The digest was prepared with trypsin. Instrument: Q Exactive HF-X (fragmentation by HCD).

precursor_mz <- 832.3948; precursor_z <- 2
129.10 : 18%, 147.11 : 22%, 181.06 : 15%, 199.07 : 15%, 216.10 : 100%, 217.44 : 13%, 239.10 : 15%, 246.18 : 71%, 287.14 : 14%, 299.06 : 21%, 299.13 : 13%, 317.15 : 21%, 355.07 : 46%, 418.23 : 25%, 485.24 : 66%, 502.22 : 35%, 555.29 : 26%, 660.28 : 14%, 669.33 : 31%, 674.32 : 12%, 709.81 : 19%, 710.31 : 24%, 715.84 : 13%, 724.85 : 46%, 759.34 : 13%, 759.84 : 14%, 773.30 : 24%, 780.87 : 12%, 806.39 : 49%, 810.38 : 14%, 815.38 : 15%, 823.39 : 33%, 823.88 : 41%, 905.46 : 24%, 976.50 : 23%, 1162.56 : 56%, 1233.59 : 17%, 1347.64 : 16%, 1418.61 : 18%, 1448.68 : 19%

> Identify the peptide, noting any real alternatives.
SQTNAGEAVHNHGDVK (0.99)

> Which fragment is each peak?
b_2 216.10
y_2 246.18
y_11 1162.56
y_7 806.39
y_14^2+ 724.85
parent-NH3^2+ 823.88
b_5 502.22
parent-H2O^2+ 823.39
y_6 669.33
y_5 555.29
y_4 418.23
y_8 905.46
b_14^2+ isotope 710.31
y_9 976.50
y_1 147.11
b_3 317.15
b_14^2+ 709.81
y_14 1448.68
b_14 1418.61
y_1-H2O 129.10
y_12 1233.59
y_13 1347.64
b_2-NH3 199.07
TNA internal 287.14
y_14-H2O^2+ 715.84
b_3-H2O 299.13
y_13^2+ 674.32